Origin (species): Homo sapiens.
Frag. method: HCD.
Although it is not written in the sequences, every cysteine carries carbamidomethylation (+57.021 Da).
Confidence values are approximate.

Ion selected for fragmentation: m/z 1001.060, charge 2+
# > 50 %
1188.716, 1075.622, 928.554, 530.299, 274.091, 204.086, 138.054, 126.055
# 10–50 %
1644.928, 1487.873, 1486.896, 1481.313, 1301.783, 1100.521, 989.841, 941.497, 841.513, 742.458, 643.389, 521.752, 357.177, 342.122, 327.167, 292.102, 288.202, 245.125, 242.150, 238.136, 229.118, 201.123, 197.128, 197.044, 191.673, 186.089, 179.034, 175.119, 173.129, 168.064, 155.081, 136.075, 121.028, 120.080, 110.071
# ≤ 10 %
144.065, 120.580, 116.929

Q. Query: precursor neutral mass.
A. The value is 2000.105 Da, the product of (m/z − 1.00728) and 2.

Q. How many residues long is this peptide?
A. Residue count: 18.

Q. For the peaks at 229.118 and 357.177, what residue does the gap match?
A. Here the gap is 128.059, a match for glutamine (Q) with its residue mass of 128.059.

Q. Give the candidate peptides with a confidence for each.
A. {"DIQGTGQLLFSVVINQLR": 0.99}

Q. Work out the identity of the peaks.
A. 120.080 -> imm F, 175.119 -> y1, 186.089 -> int QG, 201.123 -> a2, 229.118 -> b2, 242.150 -> int IQ, 288.202 -> y2, 357.177 -> b3, 530.299 -> y4, 643.389 -> y5, 742.458 -> y6, 841.513 -> y7, 928.554 -> y8, 1075.622 -> y9, 1188.716 -> y10, 1301.783 -> y11, 1486.896 -> y13, 1644.928 -> y15

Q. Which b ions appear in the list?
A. b2 and b3.

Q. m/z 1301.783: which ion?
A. At m/z 1301.783 the ion is y11, which denotes the last 11 residues (LLFSVVINQLR), charge 1+.